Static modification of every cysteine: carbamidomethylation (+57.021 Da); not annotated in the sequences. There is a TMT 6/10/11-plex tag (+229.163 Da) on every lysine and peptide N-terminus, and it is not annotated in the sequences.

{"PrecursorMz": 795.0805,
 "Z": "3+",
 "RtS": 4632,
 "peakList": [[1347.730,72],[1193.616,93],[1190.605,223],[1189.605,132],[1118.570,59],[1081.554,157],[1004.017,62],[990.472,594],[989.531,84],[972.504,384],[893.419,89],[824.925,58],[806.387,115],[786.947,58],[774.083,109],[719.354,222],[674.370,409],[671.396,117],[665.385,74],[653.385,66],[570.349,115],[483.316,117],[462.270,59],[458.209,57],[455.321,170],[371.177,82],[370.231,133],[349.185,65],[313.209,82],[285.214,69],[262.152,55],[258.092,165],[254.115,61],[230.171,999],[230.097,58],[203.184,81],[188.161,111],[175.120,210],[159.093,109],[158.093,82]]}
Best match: M[+15.9949]GLSTWDKPSSPCLSSR
ID confidence: very high
Molecular formula: C96[13C]8H169N25[15N]2O32S2 | Calculated mass: 2382.2077 Da | Precursor error: +5.0 ppm | Share of listed intensity explained: 69% | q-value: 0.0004 | Source protein: ExsB family protein (Dhaf_1385, B8G2C3) | Protein's organism: Desulfitobacterium hafniense | Precursor neutral mass: 2382.220 Da
Ion assignments: 175.120: y1+ +R, 262.152: y2+ +S, 349.185: y3+ +S, 462.270: y4+ +L, 719.354: y6+ +PC, 806.387: y7+ +S, 893.419: y8+ +S, 990.472: y9+ +P, 1347.730: y10+ +K, 674.370: y10++, 824.925: y12++ +WD, 1004.017: y16++, 158.093: y1-NH3+, 370.231: b2-CH4SO+, 483.316: b3-CH4SO+, 570.349: b4-CH4SO+, 671.396: b5-CH4SO+, 972.504: b7-CH4SO+, 371.177: int. PCL, 458.209: int. SPCL, 159.093: imm. W, 230.171: tag ion

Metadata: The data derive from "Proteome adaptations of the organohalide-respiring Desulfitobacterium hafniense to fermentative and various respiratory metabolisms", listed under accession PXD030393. Taxonomy: Desulfitobacterium hafniense DCB-2. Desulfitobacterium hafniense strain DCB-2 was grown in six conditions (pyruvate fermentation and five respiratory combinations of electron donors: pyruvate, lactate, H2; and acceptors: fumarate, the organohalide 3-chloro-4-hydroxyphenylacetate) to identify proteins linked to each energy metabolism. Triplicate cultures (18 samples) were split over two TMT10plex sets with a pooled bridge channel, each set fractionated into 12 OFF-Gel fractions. Sample conditions: strain: DCB-2; material: cells; extract: OFF-Gel peptide fraction; fraction: 12. Digestion: trypsin. Fragmentation by HCD; spectra measured on Orbitrap Fusion Lumos.